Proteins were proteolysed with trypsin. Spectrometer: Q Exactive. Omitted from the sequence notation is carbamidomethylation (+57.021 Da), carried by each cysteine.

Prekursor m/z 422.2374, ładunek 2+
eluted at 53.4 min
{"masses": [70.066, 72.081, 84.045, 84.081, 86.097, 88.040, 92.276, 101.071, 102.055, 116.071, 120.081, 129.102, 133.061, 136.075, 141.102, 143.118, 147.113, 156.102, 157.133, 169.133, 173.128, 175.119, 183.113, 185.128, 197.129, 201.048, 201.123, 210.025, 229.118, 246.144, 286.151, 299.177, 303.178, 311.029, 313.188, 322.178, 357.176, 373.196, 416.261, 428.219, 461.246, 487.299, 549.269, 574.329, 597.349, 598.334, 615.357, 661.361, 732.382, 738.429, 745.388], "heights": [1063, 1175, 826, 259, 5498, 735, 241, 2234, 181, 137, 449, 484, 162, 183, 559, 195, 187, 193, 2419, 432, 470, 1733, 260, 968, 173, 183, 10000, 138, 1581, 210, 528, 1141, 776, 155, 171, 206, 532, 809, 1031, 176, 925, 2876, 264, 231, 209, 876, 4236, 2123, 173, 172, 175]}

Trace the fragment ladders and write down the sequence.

For precursor m/z 422.2374 and charge 2+: neutral mass 842.460 Da.

y ions in order from the C-terminus, measured from water plus a proton (19.018):
y1 175.119: +156.101 = R
y2 303.178: +128.059 = Q
y3 416.261: +113.083 = L/I
y4 487.299: +71.038 = A
y5 615.357: +128.058 = Q
Delta mass, final y ion to intact peptide (MH+): 228.11 = possibly D + L/I, or E + V, or M + P

Take a proton (1.007) as the start and read the b series from the N-terminus:
b2 229.118: +228.111 = possibly D + L/I, or E + V, or M + P
b3 357.176: +128.058 = Q

Partial sequence: {228.111}QALQR. Mass does not tell L from I, so L stands for either.

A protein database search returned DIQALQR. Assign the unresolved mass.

- DI: calculated 228.111, observed 228.111
Its calculated mass is 842.461 Da, and the precursor gives 842.460.

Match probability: 98%
Peak assignments:
* 201.12 = a2
* 86.10 = imm. L/I
* 615.36 = y5
* 487.30 = y4
* 157.13 = int. AL-CO
* 101.07 = imm. Q
* 175.12 = y1
* 229.12 = b2
* 416.26 = y3
* 185.13 = int. AL
* 598.33 = y5-NH3
* 84.05 = imm. Q-NH3
* 303.18 = y2
* 88.04 = a1
* 357.18 = b3
* 286.15 = y2-NH3
* 313.19 = int. IQA